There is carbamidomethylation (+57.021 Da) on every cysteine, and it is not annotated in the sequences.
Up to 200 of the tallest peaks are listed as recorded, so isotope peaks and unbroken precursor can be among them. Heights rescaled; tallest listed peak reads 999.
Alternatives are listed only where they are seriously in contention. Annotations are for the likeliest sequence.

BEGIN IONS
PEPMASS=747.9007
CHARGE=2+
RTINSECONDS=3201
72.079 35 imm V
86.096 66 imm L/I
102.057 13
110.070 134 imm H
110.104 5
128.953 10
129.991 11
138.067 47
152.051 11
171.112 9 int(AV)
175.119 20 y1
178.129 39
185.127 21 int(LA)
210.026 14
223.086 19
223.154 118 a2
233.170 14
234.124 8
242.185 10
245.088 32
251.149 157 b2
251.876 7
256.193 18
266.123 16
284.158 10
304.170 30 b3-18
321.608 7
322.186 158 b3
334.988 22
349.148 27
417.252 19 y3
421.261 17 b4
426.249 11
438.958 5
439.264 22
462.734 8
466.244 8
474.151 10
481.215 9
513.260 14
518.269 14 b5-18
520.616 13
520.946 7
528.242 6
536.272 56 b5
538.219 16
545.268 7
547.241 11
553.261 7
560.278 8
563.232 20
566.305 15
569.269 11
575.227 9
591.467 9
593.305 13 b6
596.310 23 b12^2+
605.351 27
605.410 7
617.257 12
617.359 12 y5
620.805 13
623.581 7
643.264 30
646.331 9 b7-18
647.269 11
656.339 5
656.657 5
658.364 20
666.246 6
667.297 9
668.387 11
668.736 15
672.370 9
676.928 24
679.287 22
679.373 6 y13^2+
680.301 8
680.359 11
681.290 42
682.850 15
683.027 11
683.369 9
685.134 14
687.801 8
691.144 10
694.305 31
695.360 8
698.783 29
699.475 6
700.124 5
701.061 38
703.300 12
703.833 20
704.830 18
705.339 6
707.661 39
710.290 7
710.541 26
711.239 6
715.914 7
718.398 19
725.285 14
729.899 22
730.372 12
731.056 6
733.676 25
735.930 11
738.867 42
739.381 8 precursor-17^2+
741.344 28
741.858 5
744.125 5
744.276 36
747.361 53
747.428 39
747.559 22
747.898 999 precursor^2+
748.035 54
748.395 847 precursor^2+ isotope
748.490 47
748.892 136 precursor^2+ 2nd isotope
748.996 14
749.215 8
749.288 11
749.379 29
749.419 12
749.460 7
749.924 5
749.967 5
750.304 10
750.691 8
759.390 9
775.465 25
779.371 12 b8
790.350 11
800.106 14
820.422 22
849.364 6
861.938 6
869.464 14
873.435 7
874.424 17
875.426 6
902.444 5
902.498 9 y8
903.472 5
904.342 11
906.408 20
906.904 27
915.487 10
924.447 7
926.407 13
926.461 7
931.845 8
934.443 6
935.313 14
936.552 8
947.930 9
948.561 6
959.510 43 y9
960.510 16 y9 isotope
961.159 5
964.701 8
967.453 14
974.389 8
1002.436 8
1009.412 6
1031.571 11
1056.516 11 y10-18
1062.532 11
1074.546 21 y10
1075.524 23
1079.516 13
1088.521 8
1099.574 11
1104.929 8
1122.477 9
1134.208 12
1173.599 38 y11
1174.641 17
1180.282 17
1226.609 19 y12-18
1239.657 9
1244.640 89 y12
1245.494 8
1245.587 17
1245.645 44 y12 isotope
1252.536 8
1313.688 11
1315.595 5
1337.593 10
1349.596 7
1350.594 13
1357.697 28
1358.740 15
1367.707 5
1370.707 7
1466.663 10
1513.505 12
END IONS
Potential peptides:
1. HLAVDGADVTVIER [firm]
Modifications: none; Molecular formula: C64H107N19O22; Theoretical neutral mass: 1493.7838 Da; Precursor error: +2.0 ppm; Intensity explained: 57%; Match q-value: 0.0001; Taxon: Haloferax mediterranei; Order not shown by the fragments: A7-D8, T10-V11

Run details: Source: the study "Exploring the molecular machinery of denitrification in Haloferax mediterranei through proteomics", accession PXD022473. Species: Haloferax mediterranei ATCC 33500. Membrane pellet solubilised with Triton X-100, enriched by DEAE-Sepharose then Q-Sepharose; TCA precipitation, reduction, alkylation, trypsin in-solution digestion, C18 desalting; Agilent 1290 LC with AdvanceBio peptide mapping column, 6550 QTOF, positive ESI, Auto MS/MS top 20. Conditions of this sample: strain: R-4 (ATCC 33500); material: membrane fraction (detergent micelles); genotype: wild type; treatment: anaerobic with 50 mM nitrate (denitrifying); time: 6 days anaerobic incubation; medium: 20% salt water with 0.5% yeast extract; extract: Triton X-100 solubilised membrane proteins; method: reversed-phase peptide LC, positive ESI QTOF, Auto MS/MS. Peptides were generated by digestion with trypsin. The technique used to fragment the peptides was CID.